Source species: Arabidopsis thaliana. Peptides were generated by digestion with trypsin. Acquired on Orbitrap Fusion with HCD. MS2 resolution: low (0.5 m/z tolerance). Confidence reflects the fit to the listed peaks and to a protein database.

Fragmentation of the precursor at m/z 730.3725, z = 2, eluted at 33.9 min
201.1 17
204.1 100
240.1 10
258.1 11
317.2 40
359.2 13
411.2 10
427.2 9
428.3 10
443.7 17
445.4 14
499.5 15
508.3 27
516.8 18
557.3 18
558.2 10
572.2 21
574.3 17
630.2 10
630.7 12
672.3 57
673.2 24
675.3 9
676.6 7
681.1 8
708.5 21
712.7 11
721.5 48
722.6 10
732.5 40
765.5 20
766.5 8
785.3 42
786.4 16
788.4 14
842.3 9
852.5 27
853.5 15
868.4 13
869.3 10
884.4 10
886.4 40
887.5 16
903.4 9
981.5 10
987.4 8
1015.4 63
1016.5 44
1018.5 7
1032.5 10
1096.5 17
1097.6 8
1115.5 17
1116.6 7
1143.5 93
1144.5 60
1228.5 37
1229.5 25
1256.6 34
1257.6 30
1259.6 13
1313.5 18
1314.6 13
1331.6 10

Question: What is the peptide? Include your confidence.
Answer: VARDDDITEQIGK - 99%

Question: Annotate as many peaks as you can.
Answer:
ion	m/z
y2	204.1
y3	317.2
y4	445.4
y5	574.3
y6	675.3
y7	788.4
y8	903.4
y9	1018.5
y12++	681.1
b6	672.3
b7	785.3
b8	886.4
b9	1015.4
b9++	508.3
b10	1143.5
b10++	572.2
b11	1256.6
b12	1313.5
y4-H2O	427.2
y4-NH3	428.3
b8-H2O	868.4
a9	987.4
b5 or y5-NH3	557.3
y10-H2O or a10	1115.5
parent-H2O++	721.5
b6 isotope	673.2
b7 isotope	786.4
b8 isotope	887.5
b9 isotope	1016.5
b10 isotope	1144.5
b11 isotope	1257.6
b12 isotope	1314.6

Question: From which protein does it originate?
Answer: Ubiquitin C-terminal hydrolase 13 (UBP13, Q84WU2), residues 570 to 582; the same sequence is also encoded elsewhere (other genes: 3).